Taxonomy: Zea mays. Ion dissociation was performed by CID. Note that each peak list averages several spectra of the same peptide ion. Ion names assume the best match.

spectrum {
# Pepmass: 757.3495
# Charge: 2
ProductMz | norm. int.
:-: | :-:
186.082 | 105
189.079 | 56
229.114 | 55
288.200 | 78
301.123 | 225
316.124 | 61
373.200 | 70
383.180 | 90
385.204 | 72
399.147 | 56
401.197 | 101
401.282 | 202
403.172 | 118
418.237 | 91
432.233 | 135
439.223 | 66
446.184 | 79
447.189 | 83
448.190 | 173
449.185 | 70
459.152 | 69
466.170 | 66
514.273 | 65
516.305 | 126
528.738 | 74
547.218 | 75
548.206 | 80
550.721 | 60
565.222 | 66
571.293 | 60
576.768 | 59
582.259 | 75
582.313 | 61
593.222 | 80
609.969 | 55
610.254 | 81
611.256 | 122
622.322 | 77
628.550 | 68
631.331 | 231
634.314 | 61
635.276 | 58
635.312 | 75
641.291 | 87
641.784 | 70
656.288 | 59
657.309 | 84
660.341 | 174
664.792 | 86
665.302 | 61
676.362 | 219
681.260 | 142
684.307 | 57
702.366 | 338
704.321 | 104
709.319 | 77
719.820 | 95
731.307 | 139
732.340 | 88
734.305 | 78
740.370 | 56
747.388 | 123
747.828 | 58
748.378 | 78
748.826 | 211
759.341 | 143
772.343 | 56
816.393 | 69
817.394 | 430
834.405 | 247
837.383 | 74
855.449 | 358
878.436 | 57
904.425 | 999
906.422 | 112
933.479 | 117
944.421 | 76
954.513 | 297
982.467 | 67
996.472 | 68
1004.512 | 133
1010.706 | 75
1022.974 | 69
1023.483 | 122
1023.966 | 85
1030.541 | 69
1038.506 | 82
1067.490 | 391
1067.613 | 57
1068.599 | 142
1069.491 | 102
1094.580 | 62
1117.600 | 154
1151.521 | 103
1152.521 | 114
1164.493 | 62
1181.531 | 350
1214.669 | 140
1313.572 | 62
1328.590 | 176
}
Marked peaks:
- 288.200: y2 +LR
- 401.282: y3 +L
- 516.305: y4 +D
- 631.331: y5 +D
- 702.366: y6 +A
- 817.394: y7 +D
- 904.425: y8 +S
- 1067.490: y9 +Y
- 1181.531: y10 +N
- 1328.590: y11 +F
- 664.792: y11++
- 186.082: b2 +GQ
- 447.189: b4 +FN
- 610.254: b5 +Y
- 1164.493: y10-NH3
- 582.259: y10-H2O++
- 656.288: y11-NH3++
- 719.820: y12-H2O++
- 316.124: b3-NH3
- 593.222: b5-NH3
- 748.826: prec-NH3++
- 665.302: y11++ isotope
Proposed peptide: GQFNYSDADDLLR, 0.99
Modifications: none; Calculated mass: 1512.6845 Da